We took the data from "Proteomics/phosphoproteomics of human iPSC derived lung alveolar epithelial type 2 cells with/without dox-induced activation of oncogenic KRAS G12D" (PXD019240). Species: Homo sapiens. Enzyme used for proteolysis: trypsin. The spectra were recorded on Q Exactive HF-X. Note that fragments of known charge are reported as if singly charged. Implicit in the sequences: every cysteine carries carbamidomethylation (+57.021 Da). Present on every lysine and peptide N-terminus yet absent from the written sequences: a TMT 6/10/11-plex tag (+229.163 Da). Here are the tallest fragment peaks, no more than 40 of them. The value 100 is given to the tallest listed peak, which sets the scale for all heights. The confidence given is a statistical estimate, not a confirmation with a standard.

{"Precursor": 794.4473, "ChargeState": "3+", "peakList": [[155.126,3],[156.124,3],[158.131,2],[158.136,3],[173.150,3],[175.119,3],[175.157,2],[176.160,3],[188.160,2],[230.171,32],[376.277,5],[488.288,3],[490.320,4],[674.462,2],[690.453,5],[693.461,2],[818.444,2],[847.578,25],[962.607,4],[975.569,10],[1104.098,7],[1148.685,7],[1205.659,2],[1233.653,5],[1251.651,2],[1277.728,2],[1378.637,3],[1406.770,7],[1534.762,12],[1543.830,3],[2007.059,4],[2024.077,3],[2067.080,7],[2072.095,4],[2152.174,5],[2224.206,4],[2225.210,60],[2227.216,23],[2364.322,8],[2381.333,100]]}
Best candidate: SKWDEEWDKNK
Probability: 99%
Chemical formula: C97[13C]16H173N21[15N]4O30
Precursor error: +0.1 ppm
Explained intensity: 57%
Source protein: Clathrin interactor 1 (CLINT1, Q14677)
Protein positions: 182-192
Observed mass: 2380.320 Da
Explained peaks:
376.277,y1+
490.320,y2+
847.578,y3+
962.607,y4+
1148.685,y5+
1277.728,y6+
1406.770,y7+
674.462,b2+
975.569,b4+
488.288,b4++
1233.653,b6+
1534.762,b8+
1205.659,a6+
2381.333,precursor+
230.171,intact tag